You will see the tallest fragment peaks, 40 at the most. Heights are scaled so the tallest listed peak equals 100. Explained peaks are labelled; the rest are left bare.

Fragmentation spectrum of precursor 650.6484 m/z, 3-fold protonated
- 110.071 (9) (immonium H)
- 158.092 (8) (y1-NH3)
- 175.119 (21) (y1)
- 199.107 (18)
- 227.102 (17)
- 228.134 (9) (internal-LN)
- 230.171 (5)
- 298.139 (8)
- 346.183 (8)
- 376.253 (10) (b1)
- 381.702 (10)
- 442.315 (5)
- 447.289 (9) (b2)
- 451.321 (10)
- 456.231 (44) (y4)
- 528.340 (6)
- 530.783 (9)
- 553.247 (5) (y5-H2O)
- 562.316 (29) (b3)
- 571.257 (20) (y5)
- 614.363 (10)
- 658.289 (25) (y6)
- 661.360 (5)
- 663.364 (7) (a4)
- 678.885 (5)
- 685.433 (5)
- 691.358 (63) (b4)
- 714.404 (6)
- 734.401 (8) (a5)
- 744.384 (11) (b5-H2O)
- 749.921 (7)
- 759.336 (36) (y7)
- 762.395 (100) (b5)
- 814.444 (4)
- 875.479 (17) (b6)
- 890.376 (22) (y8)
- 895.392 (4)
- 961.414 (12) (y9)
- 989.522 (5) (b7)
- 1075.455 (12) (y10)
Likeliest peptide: (+304.21)-AADEALNAMTSN(+0.98)GSHR
Probability: 99%
PTMs: a TMTpro tag on the N-terminus and deamidation on N12; Calculated monoisotopic mass: 1948.9233 Da; Mass error: +0.0 ppm; Cleavages seen: 13 of 15; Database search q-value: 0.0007; Protein match: Stromal interaction molecule 1 (STIM1, Q13586); Protein positions: 543-558; Taxon: Homo sapiens; Observed mass: 1948.923 Da

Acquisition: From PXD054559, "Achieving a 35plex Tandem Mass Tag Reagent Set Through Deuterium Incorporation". Species sampled: Homo sapiens. Experimental condition: material: cells. Proteins were digested with trypsin. Fragmentation by HCD.